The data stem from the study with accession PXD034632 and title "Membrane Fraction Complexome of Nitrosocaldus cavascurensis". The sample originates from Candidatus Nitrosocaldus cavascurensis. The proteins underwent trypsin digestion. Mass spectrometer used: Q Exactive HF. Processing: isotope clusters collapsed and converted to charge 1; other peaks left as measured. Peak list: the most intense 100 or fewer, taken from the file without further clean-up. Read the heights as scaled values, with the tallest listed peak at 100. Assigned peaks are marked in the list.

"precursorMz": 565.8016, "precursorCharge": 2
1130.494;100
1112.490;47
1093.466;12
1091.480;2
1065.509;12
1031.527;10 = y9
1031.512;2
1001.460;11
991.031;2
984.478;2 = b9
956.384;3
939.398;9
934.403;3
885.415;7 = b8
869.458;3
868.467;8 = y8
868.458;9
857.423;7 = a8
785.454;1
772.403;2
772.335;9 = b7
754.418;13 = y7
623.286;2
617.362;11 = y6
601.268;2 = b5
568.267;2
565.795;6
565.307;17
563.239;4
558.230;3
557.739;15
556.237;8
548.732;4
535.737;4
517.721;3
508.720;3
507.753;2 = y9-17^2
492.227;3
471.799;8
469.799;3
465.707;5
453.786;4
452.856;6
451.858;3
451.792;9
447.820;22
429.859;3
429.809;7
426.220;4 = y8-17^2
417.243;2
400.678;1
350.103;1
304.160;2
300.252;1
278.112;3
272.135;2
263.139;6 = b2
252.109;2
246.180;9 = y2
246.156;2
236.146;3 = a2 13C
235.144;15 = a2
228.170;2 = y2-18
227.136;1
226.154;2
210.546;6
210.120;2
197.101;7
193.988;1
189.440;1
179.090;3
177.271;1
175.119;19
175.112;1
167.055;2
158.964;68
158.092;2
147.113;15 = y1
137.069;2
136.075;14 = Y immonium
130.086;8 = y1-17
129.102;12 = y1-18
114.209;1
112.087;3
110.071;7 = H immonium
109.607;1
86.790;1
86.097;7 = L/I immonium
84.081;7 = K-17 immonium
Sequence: VYNHSNGIVK (prob. 0.99)
Modified residues: none | Chemical formula: C50H79N15O15 | Precursor error: +0.6 ppm | Organism: Candidatus Nitrosocaldus | Observed mass: 1129.589 Da | Residues the ladder does not order: N6-G7